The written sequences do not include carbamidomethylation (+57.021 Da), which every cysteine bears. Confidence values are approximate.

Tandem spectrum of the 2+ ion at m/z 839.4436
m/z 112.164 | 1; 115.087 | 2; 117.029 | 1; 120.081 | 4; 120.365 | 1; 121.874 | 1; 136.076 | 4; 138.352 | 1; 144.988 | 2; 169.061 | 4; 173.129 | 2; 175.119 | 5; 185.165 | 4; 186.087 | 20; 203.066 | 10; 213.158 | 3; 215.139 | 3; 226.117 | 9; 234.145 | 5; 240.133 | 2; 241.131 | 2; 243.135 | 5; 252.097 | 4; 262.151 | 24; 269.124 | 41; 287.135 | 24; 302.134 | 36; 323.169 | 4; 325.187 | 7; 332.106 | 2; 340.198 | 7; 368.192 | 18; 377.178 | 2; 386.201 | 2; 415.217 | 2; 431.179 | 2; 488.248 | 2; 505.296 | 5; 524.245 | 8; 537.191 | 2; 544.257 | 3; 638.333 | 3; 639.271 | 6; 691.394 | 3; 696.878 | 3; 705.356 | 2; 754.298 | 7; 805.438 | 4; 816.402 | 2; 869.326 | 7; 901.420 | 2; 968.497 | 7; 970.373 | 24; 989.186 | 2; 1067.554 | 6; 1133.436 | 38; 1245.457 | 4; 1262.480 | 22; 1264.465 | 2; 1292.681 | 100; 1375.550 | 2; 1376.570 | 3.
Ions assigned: imm(Y) 136.08; b2-NH3 169.06; b2 186.09; internal-PQ 226.12; y2 234.15; b3-H2O 269.12; b3 287.14; internal-VPQ 325.19; b4-H2O 368.19; internal-VYN 377.18; b4 386.20; internal-PQVY 488.25; y5 505.30; y12-NH3++ 638.33; y7 691.39; y8 805.44; y9 968.50; y10 1067.55; y12 1292.68
Possible identities:
1. GQTVPQVYNSVSALSK | 99%
Modifications: none
Error: -0.4 ppm
Explained intensity: 50%
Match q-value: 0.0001

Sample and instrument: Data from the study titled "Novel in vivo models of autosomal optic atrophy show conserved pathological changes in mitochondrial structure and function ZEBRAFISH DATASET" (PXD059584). Sample species: Danio rerio. Conditions of this sample: material: larval heads. Digest: trypsin. Data acquired on Q Exactive. Fragment m/z values are singly charged equivalents where a charge could be assigned, and as recorded otherwise.